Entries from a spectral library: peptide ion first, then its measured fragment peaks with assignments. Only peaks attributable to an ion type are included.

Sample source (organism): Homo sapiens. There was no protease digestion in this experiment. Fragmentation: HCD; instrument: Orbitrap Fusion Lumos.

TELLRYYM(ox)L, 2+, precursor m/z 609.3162
```
ion 132.102: 7 "y1"
ion 136.076: 21 "Imm-Y"
ion 203.103: 81 "a2"
ion 213.087: 3 "b2-H2O"
ion 215.139: 14 "y2-CH4SO"
ion 231.097: 89 "b2"
ion 261.127: 4 "y2-H2O"
ion 279.137: 21 "y2"
ion 299.139: 4 "internal-YY-CO"
ion 311.106: 4 "internal-YM(ox)"
ion 326.171: 3 "b3-H2O"
ion 327.133: 2 "internal-YY"
ion 344.181: 17 "b3"
ion 383.276: 3 "internal-LLR"
ion 388.719: 3 "b6(2+)"
ion 442.201: 5 "y3"
ion 461.245: 2 "b7-H2O(2+)"
ion 470.250: 4 "b7(2+)"
ion 474.170: 3 "internal-YYM(ox)"
ion 543.769: 3 "b8(2+)"
ion 577.316: 36 "prec-CH4SO(2+)"
ion 585.373: 2 "a5"
ion 613.367: 21 "b5"
ion 630.272: 4 "internal-RYYM(ox)"
ion 697.367: 14 "y5-CH4SO"
ion 748.437: 8 "a6"
ion 761.363: 28 "y5"
ion 776.430: 19 "b6"
ion 810.452: 29 "y6-CH4SO"
ion 874.449: 52 "y6"
ion 911.498: 19 "a7"
ion 921.482: 3 "b7-H2O"
ion 923.536: 61 "y7-CH4SO"
ion 939.494: 49 "b7"
ion 987.533: 100 "y7"
ion 1022.530: 6 "b8-CH4SO"
ion 1052.580: 4 "y8-CH4SO"
ion 1086.529: 14 "b8"
ion 1098.571: 2 "y8-H2O"
ion 1116.577: 6 "y8"
```
Conf.: high

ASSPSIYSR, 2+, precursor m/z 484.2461
```
ion 112.087: 3 "Imm-R-NH3"
ion 131.082: 9 "a2"
ion 136.076: 12 "Imm-Y"
ion 141.066: 9 "b2-H2O"
ion 157.097: 16 "internal-SP-CO"
ion 157.108: 3 "y1-H2O"
ion 159.076: 11 "b2"
ion 167.081: 5 "internal-SP-H2O"
ion 173.128: 5 "internal-SI-CO"
ion 175.119: 8 "y1"
ion 183.113: 4 "internal-SI-H2O"
ion 185.092: 26 "internal-SP"
ion 201.123: 4 "internal-SI"
ion 228.098: 21 "b3-H2O"
ion 254.113: 10 "internal-SSP-H2O"
ion 262.152: 7 "y2"
ion 272.124: 3 "internal-SSP"
ion 361.695: 89 "y6(2+)"
ion 396.206: 48 "y7-H2O(2+)"
ion 405.213: 13 "y7(2+)"
ion 425.214: 43 "y3"
ion 538.299: 36 "y4"
ion 607.319: 7 "y5-H2O"
ion 625.331: 70 "y5"
ion 704.375: 5 "y6-H2O"
ion 722.384: 100 "y6"
ion 791.405: 3 "y7-H2O"
ion 809.416: 36 "y7"
ion 896.448: 6 "y8"
```
Conf.: high

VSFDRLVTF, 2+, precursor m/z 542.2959
```
ion 120.081: 34 "Imm-F"
ion 159.113: 28 "a2"
ion 166.086: 46 "y1"
ion 173.128: 3 "internal-VT-CO"
ion 187.108: 26 "b2"
ion 201.123: 5 "internal-VT"
ion 213.160: 2 "internal-LV"
ion 249.123: 9 "y2-H2O"
ion 267.134: 59 "y2"
ion 316.165: 2 "b3-H2O"
ion 359.698: 3 "b6(2+)"
ion 459.757: 2 "b8(2+)"
ion 506.236: 2 "internal-SFDR"
ion 532.290: 2 "internal-FDRL"
ion 533.286: 2 "prec-H2O(2+)"
ion 605.305: 11 "b5"
ion 635.388: 9 "y5"
ion 690.394: 7 "a6"
ion 718.388: 35 "b6"
ion 732.405: 11 "y6-H2O"
ion 750.415: 21 "y6"
ion 789.463: 38 "a7"
ion 799.445: 2 "b7-H2O"
ion 817.457: 78 "b7"
ion 879.473: 4 "y7-H2O"
ion 890.510: 6 "a8"
ion 897.483: 91 "y7"
ion 900.494: 14 "b8-H2O"
ion 918.504: 25 "b8"
ion 966.506: 8 "y8-H2O"
ion 984.515: 100 "y8"
```
Conf.: high

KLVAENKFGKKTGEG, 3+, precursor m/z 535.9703
```
ion 120.081: 4 "Imm-F"
ion 159.076: 4 "internal-TG"
ion 185.165: 6 "internal-LV-CO"
ion 187.071: 5 "y2-H2O"
ion 213.159: 3 "internal-LV"
ion 225.160: 7 "b2-NH3"
ion 242.186: 7 "b2"
ion 323.244: 3 "b3-H2O"
ion 341.254: 5 "b3"
ion 412.219: 14 "y8(2+)"
ion 465.774: 3 "b8(2+)"
ion 491.245: 7 "y5"
ion 529.967: 3 "prec-H2O(3+)"
ion 530.295: 45 "prec-NH3(3+)"
ion 533.288: 13 "y10(2+)"
ion 541.336: 4 "b5"
ion 597.810: 8 "y11(2+)"
ion 601.329: 4 "y6-H2O"
ion 624.820: 4 "y12-NH3(2+)"
ion 633.327: 35 "y12(2+)"
ion 655.379: 5 "b6"
ion 673.859: 4 "y13-H2O(2+)"
ion 674.352: 9 "y13-NH3(2+)"
ion 676.364: 25 "y7"
ion 682.862: 100 "y13(2+)"
ion 730.894: 8 "y14-NH3(2+)"
ion 739.404: 69 "y14(2+)"
ion 783.473: 7 "b7"
ion 805.417: 3 "y8-H2O"
ion 823.430: 28 "y8"
ion 1065.566: 4 "y10"
ion 1265.644: 5 "y12"
```
Conf.: high

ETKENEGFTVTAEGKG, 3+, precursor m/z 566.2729
```
ion 120.081: 55 "Imm-F"
ion 145.097: 7 "internal-TA-CO"
ion 155.082: 6 "internal-TA-H2O"
ion 159.076: 4 "internal-EG-CO"
ion 173.092: 8 "internal-TA"
ion 173.129: 23 "internal-TV-CO"
ion 186.124: 23 "y2-H2O"
ion 187.072: 4 "internal-EG"
ion 201.123: 12 "internal-TV"
ion 204.135: 9 "y2"
ion 213.087: 5 "b2-H2O"
ion 258.108: 4 "internal-AEG"
ion 261.156: 24 "y3"
ion 281.646: 4 "y6(2+)"
ion 297.156: 7 "internal-EGK-H2O"
ion 302.135: 6 "internal-TAE"
ion 315.166: 6 "internal-EGK"
ion 359.157: 5 "internal-TAEG"
ion 372.188: 9 "y4-H2O"
ion 372.697: 4 "y8-H2O(2+)"
ion 390.198: 17 "y4"
ion 461.236: 31 "y5"
ion 470.223: 5 "b4-H2O"
ion 509.728: 9 "b9-H2O(2+)"
ion 518.738: 4 "b9(2+)"
ion 539.262: 4 "y11-H2O(2+)"
ion 544.273: 5 "y6-H2O"
ion 545.262: 8 "y6-NH3"
ion 562.283: 100 "y6"
ion 584.267: 9 "b5-H2O"
ion 661.352: 36 "y7"
ion 713.306: 7 "b6-H2O"
ion 731.328: 4 "b6"
ion 744.390: 5 "y8-H2O"
ion 762.400: 36 "y8"
ion 770.332: 19 "b7-H2O"
ion 788.346: 15 "b7"
ion 909.472: 6 "y9"
ion 917.401: 10 "b8-H2O"
ion 935.411: 6 "b8"
ion 966.490: 3 "y10"
ion 1018.447: 15 "b9-H2O"
ion 1036.456: 7 "b9"
```
Conf.: high